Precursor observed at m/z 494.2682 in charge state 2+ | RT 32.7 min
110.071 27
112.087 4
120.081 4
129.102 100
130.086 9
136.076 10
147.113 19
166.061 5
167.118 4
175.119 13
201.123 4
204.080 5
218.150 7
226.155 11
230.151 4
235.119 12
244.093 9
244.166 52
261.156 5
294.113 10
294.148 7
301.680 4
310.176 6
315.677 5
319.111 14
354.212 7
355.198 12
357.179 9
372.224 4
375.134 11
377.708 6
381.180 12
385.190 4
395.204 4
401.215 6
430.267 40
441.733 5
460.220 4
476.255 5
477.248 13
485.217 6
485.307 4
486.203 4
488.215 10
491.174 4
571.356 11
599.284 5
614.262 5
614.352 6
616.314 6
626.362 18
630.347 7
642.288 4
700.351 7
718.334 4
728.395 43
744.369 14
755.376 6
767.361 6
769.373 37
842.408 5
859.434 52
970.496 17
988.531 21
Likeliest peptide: KMNEIQPK
Posterior probability: 0.99
Also possible: nothing close
Mods: none
Molecular formula: C42H74N12O13S
Precursor mass error: -0.1 ppm
Intensity explained: 49%
Backbone bonds with an ion: 7 of 7
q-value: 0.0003
Neutral mass: 986.522 Da
Peak assignments: {"y1-H2O": 129.10, "y2": 244.17, "y7": 859.43, "y6": 728.40, "y1": 147.11, "b6": 744.37, "y3-NH3": 355.20, "y2-H2O": 226.16, "internal-MNE": 375.13, "internal-MNEI": 488.22, "y1-NH3": 130.09, "internal-NEI": 357.18, "y3-H2O": 354.21, "b5": 616.31, "b4-H2O": 485.22, "y5": 614.35, "b5-NH3": 599.28, "y7-NH3": 842.41, "b4-NH3": 486.20, "y4": 485.31, "y3": 372.22}

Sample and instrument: Proteins were digested with trypsin. Acquired on Orbitrap Exploris 480.